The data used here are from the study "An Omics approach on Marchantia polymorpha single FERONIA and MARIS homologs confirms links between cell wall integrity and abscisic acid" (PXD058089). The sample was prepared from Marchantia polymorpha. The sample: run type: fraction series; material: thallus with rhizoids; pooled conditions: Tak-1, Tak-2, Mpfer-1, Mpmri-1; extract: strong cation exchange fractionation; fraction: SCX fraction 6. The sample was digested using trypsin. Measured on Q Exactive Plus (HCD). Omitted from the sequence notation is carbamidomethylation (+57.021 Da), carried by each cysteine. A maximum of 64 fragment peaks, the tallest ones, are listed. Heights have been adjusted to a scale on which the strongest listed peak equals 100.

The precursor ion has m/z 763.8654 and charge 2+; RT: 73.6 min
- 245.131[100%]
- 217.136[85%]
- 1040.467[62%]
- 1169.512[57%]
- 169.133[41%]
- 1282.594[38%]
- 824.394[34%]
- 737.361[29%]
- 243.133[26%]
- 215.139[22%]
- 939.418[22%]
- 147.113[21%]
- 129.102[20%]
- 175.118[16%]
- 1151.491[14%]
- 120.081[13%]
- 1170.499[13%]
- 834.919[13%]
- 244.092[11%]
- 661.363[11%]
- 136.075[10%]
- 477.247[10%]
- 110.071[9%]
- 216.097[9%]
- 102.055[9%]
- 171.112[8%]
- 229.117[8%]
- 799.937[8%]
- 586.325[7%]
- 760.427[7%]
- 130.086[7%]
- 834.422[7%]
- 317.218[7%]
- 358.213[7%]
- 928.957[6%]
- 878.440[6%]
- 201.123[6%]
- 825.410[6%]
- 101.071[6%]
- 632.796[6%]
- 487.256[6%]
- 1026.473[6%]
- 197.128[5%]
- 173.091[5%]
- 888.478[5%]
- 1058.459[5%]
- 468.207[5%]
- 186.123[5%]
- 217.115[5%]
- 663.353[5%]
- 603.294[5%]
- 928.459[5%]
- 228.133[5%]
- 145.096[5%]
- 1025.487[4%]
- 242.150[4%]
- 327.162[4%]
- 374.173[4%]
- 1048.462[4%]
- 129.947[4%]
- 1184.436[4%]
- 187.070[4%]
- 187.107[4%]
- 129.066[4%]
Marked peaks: 147.113 -> y1, 317.218 -> y3, 477.247 -> y4, 737.361 -> y6, 824.394 -> y7, 939.418 -> y8, 1040.467 -> y9, 1169.512 -> y10, 1282.594 -> y11, 245.131 -> b2, 358.213 -> b3, 487.256 -> b4, 129.102 -> y1-18, 130.086 -> y1-17, 1151.491 -> y10-18, 632.796 -> y11-18^2, 217.136 -> a2, 171.112 -> internal GI, 215.139 -> internal IE-28, 243.133 -> internal IE, 374.173 -> internal MIE, 102.055 -> imm(E), 136.075 -> imm(Y)
Candidate: LMIETDSPYCGIK - 99%
Mods: only the fixed ones | Elemental formula: C66H107N15O22S2 | Calculated mass: 1525.7157 Da | Precursor mass error: +0.4 ppm | Intensity explained: 66% | Bond coverage: 9 of 12 | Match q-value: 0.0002 | Order taken from the database: L1-M2, P8-Y9, G11-I12